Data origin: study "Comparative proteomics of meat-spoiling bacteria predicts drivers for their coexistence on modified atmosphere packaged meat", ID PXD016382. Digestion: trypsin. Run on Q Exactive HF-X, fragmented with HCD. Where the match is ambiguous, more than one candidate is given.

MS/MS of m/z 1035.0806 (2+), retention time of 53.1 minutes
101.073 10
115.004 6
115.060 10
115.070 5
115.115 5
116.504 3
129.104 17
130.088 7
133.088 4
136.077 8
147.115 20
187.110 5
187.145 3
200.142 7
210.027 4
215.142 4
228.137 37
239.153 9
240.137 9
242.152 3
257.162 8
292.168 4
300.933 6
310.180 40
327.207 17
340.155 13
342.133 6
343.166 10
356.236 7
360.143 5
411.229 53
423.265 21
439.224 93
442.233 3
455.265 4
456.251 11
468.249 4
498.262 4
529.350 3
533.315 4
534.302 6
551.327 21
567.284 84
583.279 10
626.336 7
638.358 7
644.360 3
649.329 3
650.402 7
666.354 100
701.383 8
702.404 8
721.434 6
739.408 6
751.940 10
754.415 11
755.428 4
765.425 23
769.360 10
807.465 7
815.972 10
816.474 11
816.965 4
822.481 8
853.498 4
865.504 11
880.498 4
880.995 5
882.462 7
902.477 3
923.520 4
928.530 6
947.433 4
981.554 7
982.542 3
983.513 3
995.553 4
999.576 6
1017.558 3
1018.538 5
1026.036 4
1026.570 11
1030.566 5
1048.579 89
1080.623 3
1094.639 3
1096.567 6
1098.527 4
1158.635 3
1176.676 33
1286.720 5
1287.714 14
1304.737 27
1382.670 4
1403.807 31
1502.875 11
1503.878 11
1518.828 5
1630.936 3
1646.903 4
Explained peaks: 101.073 is imm Q, 129.104 is y1-H2O, 130.088 is y1-NH3, 136.077 is imm Y, 147.115 is y1, 200.142 is VQ-CO internal, 228.137 is VQ internal, 242.152 is QL internal, 257.162 is QK internal, 292.168 is y2-H2O, 310.180 is y2, 327.207 is VQV internal, 340.155 is b3, 343.166 is DVQ internal, 356.236 is VQK internal, 411.229 is a4, 423.265 is y3, 439.224 is b4, 442.233 is DVQV internal, 455.265 is QVVQ internal, 456.251 is IDVQ internal, 498.262 is PETAV internal, 533.315 is y4-H2O, 534.302 is y4-NH3, 551.327 is y4, 567.284 is b5, 638.358 is a6, 644.360 is y11-NH3++, 649.329 is b6-NH3, 666.354 is b6, 701.383 is b13-H2O++, 702.404 is y12++, 721.434 is y6, 751.940 is y13++, 765.425 is b7, 807.465 is y14-NH3++, 815.972 is y14++, 816.474 is y14++ isotope, 822.481 is y7, 865.504 is y15++, 880.498 is b16++, 880.995 is b16++ isotope, 1026.570 is prec-NH3++, 1030.566 is y9-H2O, 1048.579 is y9, 1176.676 is y10, 1286.720 is y11-H2O, 1287.714 is y11-NH3, 1304.737 is y11, 1403.807 is y12, 1502.875 is y13, 1503.878 is y13 isotope, 1518.828 is b14, 1630.936 is y14, 1646.903 is b15
Leading candidate: [Gln->pyro-Glu]-QIDVQVVQKPETAVQLYK 99%
Chemical formula: C94H153N23O29
Monoisotopic mass: 2068.1205 Da
Precursor error: +12.7 ppm
Backbone bonds with an ion: 13 of 17
Precursor neutral mass: 2068.147 Da